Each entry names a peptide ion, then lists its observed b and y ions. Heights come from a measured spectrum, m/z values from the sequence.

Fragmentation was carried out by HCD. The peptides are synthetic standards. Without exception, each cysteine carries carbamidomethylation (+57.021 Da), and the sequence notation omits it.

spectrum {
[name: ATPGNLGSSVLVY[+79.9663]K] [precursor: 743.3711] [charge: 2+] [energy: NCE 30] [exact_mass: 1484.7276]
m/z	Abund	label
147.113	80	y1
173.092	20	b2
390.142	320	y2
489.211	110	y3
602.295	110	y4
657.329	999	y12(2+)
707.853	20	y13(2+)
788.395	70	y6
875.427	80	y7
932.449	390	y8
1045.533	80	y9
1159.576	30	y10
1216.597	90	y11
1313.650	80	y12
}

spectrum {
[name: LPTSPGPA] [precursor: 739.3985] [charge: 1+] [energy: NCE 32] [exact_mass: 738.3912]
m/z	Abund	label
187.108	470	y2
211.144	70	b2
244.129	210	y3
312.192	40	b3
341.182	999	y4
399.224	130	b4
428.214	200	y5
496.277	20	b5
553.298	60	b6
626.314	130	y7
}

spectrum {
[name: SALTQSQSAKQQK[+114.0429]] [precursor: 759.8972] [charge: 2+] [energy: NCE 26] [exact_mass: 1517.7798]
m/z	Abund	label
159.076	110	b2
261.156	939	y1
272.160	310	b3
373.208	400	b4
389.214	360	y2
501.267	190	b5
517.273	120	y3
573.797	120	y9(2+)
588.299	140	b6
624.321	879	y10(2+)
645.368	410	y4
680.863	490	y11(2+)
716.405	370	y5
803.437	639	y6
874.427	160	b9
931.496	210	y7
1002.521	200	b10
1018.528	999	y8
1130.580	390	b11
1146.586	320	y9
1247.634	230	y10
1258.639	639	b12
}

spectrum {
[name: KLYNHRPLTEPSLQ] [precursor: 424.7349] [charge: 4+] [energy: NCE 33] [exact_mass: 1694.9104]
m/z	Abund	label
147.076	882	y1
242.186	42	b2
260.160	64	y2
375.217	21	b9(3+)
405.250	32	b3
406.730	32	b6(2+)
418.231	96	b10(3+)
444.245	21	y4
450.582	32	b11(3+)
511.798	74	b8(2+)
523.279	21	y13(3+)
562.322	128	b9(2+)
626.844	999	b10(2+)
646.341	11	y11(2+)
656.352	21	b5
675.370	85	b11(2+)
718.886	213	b12(2+)
812.453	32	b6
}

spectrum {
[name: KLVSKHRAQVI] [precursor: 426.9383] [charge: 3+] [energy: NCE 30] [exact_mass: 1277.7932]
m/z	Abund	label
132.102	738	y1
231.170	130	y2
341.255	101	b3
362.217	101	y6(2+)
426.264	290	y7(2+)
469.780	232	y8(2+)
519.314	623	y9(2+)
524.822	999	b9(2+)
574.357	449	b10(2+)
575.856	579	y10(2+)
586.367	203	y5
723.426	376	y6
938.553	116	y8
}

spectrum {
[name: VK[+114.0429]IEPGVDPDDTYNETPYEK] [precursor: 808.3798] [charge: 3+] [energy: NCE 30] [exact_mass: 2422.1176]
m/z	Abund	label
147.113	100	y1
276.155	120	y2
342.214	180	b2
439.219	90	y3
455.298	170	b3
536.271	999	y4
584.340	490	b4
637.319	390	y5
690.836	50	b12(2+)
736.315	480	y12(2+)
738.414	380	b6
766.362	200	y6
837.483	360	b7
880.405	410	y7
920.400	80	y16(2+)
952.510	450	b8
1043.468	320	y8
1144.516	160	y9
1259.543	120	y10
1374.570	100	y11
1471.622	140	y12
}

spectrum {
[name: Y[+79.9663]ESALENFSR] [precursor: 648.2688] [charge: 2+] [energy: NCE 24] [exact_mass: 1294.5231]
m/z	Abund	label
175.119	70	y1
262.151	170	y2
373.080	749	b2
383.198	50	y6(2+)
409.219	140	y3
460.112	180	b3
462.233	40	y8(2+)
523.262	360	y4
526.754	30	y9(2+)
531.149	150	b4
644.233	190	b5
652.305	729	y5
765.389	659	y6
773.275	70	b6
836.426	360	y7
887.318	30	b7
923.458	999	y8
1034.387	60	b8
1052.501	10	y9
}

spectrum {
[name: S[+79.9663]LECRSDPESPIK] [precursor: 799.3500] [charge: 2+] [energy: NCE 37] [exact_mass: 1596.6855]
m/z	Abund	label
147.113	659	y1
260.197	210	y2
357.250	959	y3
444.282	679	y4
573.324	40	y5
594.788	180	y10(2+)
659.309	60	y11(2+)
670.377	999	y6
715.851	120	y12(2+)
872.436	60	y8
928.323	190	b7
1188.568	70	y10
1241.450	80	b10
}

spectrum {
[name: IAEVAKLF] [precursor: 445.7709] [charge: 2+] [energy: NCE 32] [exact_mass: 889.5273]
m/z	Abund	label
166.086	250	y1
185.128	999	b2
279.170	180	y2
314.171	230	b3
407.265	569	y3
413.239	50	b4
478.302	430	y4
484.277	30	b5
577.371	230	y5
612.372	559	b6
706.413	270	y6
725.456	50	b7
777.451	370	y7
}

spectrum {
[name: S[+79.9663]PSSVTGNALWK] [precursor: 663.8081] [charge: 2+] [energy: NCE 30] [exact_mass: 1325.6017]
m/z	Abund	label
147.113	270	y1
265.058	280	b2
333.192	450	y2
352.090	90	b3
395.216	20	y7(2+)
444.751	20	y8(2+)
446.276	110	y3
517.313	70	y4
580.309	110	y11(2+)
631.356	50	y5
688.378	360	y6
789.425	999	y7
888.494	390	y8
975.526	719	y9
1062.558	160	y10
}

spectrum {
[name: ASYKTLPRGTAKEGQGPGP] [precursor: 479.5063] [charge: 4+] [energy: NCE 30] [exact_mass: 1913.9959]
m/z	Abund	label
116.071	999	y1
159.076	43	b2
173.092	391	y2
270.145	76	y3
327.166	22	y4
450.235	22	b4
459.264	22	b8(2+)
468.593	22	b13(3+)
487.600	43	b14(3+)
549.293	76	b16(3+)
551.282	65	b5
573.817	163	b11(2+)
581.644	87	b17(3+)
586.316	54	y17(3+)
600.651	293	b18(3+)
626.326	43	y13(2+)
637.864	87	b12(2+)
664.366	22	b6
702.386	33	b13(2+)
730.896	174	b14(2+)
797.439	22	y16(2+)
823.436	54	b16(2+)
}

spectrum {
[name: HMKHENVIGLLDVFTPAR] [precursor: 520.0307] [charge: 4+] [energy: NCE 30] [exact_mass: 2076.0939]
m/z	Abund	label
172.108	90	y3(2+)
175.119	180	y1
222.632	40	y4(2+)
246.156	30	y2
269.107	40	b2
296.166	30	y5(2+)
343.209	609	y3
389.177	60	b6(2+)
438.711	170	b7(2+)
444.257	569	y4
495.253	160	b8(2+)
523.764	360	b9(2+)
580.306	689	b10(2+)
591.325	739	y5
636.848	230	b11(2+)
690.393	60	y6
694.361	999	b12(2+)
743.895	190	b13(2+)
805.420	80	y7
876.414	90	b7
989.499	70	b8
1046.520	40	b9
1387.715	20	b12
}